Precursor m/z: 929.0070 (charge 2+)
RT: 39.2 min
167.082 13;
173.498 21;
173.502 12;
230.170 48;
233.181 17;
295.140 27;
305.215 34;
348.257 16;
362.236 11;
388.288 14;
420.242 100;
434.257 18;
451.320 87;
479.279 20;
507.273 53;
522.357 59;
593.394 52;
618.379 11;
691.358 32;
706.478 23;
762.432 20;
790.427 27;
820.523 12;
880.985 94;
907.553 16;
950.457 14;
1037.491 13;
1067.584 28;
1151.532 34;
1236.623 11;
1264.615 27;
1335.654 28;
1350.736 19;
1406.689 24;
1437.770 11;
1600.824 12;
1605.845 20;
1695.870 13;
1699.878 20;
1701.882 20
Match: (+304.21)-DSPSVC(+57.02)SNLAAK(+304.21) - secure, 99%
Chemical formula: C66[13C]14H135N17[15N]4O26S | Calculated mass: 1855.9959 Da | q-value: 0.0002 | Order not shown by the fragments: P3-S4
Labelled peaks: 305.215 [intact tag], 420.242 [b1], 451.320 [y1], 479.279 [a2], 507.273 [b2], 522.357 [y2], 593.394 [y3], 691.358 [b4], 706.478 [y4], 762.432 [a5], 790.427 [b5], 820.523 [y5], 907.553 [y6], 950.457 [b6], 1037.491 [b7], 1067.584 [y7], 1151.532 [b8], 1236.623 [a9], 1264.615 [b9], 1335.654 [b10], 1350.736 [y10], 1406.689 [b11], 1437.770 [y11]

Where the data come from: The sample is from Rattus norvegicus. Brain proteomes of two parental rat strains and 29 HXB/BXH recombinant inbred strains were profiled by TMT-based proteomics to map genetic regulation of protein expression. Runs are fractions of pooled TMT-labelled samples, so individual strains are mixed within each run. Conditions of this sample: material: whole brain. The peptides result from digestion with trypsin. The spectra come from Orbitrap Fusion, and fragmentation was by HCD.